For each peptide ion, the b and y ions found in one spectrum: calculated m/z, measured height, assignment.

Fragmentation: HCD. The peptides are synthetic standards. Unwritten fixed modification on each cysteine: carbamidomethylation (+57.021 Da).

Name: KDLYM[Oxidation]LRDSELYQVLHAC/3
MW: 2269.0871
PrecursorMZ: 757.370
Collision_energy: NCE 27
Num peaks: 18
179.05 100 y1
250.09 20 y2
387.14 33 y3
500.23 7 y4
599.30 13 y5
634.30 7 b10++
690.85 20 b11++
727.36 13 y6
772.38 7 b12++
836.41 20 b13++
885.94 27 b14++
890.42 13 y7
942.48 27 b15++
957.45 13 y15++
1011.01 13 b16++
1013.99 20 y16++
1046.53 7 b17++
1071.50 40 y17++

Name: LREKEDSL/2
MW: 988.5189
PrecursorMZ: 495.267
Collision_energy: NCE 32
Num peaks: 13
132.10 27 y1
219.13 56 y2
270.19 17 b2
328.69 18 b5++
386.20 82 b6++
399.24 14 b3
429.72 69 b7++
438.72 100 y7++
527.33 32 b4
656.37 45 b5
771.40 85 b6
858.43 14 b7
876.44 29 y7

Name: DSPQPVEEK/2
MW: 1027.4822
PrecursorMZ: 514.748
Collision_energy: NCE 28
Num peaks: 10
147.11 2 y1
203.07 6 b2
276.16 3 y2
405.20 7 y3
413.72 100 y7++
428.18 2 b4
457.23 2 y8++
601.32 44 y5
729.38 2 y6
826.43 13 y7

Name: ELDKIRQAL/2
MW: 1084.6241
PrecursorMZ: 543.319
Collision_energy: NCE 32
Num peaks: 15
132.10 23 y1
203.14 11 y2
243.13 23 b2
331.20 3 y3
364.74 24 y6++
422.26 31 y7++
442.25 8 b7++
477.77 33 b8++
478.80 27 y8++
487.30 62 y4
600.38 75 y5
728.48 47 y6
755.44 8 b6
843.50 100 y7
954.54 10 b8

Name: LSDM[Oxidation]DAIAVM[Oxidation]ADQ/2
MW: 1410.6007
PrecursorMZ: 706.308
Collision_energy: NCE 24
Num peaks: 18
147.08 64 y1
201.12 2 b2
262.10 46 y2
316.15 2 b3
333.14 30 y3
463.19 6 b4
480.18 100 y4
578.21 10 b5
579.24 30 y5
649.25 47 b6
650.28 83 y6
762.33 61 b7
763.37 25 y7
833.37 25 b8
932.44 36 b9
1079.47 11 b10
1150.51 6 b11
1265.54 12 b12

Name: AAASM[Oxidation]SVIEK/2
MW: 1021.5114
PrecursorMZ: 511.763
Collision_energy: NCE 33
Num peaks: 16
143.08 100 b2
147.11 19 y1
214.12 18 b3
276.16 21 y2
301.15 3 b4
361.69 8 y6++
389.24 25 y3
405.21 28 y7++
440.73 16 y8++
476.24 4 y9++
488.31 7 y4
575.34 30 y5
722.38 20 y6
809.41 41 y7
880.44 39 y8
951.48 4 y9

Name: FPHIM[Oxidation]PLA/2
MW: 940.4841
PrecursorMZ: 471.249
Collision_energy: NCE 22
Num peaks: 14
203.14 4 y2
245.13 2 b2
300.19 46 y3
321.66 15 b5++
370.18 75 b6++
382.19 2 b3
426.73 100 b7++
447.23 3 y4
495.27 7 b4
642.31 93 b5
697.37 2 y6
739.36 10 b6
794.42 1 y7
852.44 13 b7

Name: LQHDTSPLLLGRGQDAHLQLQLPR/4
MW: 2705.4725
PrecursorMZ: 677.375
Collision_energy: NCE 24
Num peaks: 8
242.15 43 b2
379.21 14 b3
538.32 100 y9++
613.99 14 b17+++
738.42 14 y20+++
776.76 29 y21+++
816.43 71 b15++
822.45 100 y22+++

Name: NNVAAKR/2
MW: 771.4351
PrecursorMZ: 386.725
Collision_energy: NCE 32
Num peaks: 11
175.12 60 y1
223.15 4 y4++
229.09 48 b2
272.68 3 y5++
303.21 5 y2
328.16 10 b3
329.70 3 y6++
374.25 24 y3
445.29 100 y4
544.36 47 y5
658.40 11 y6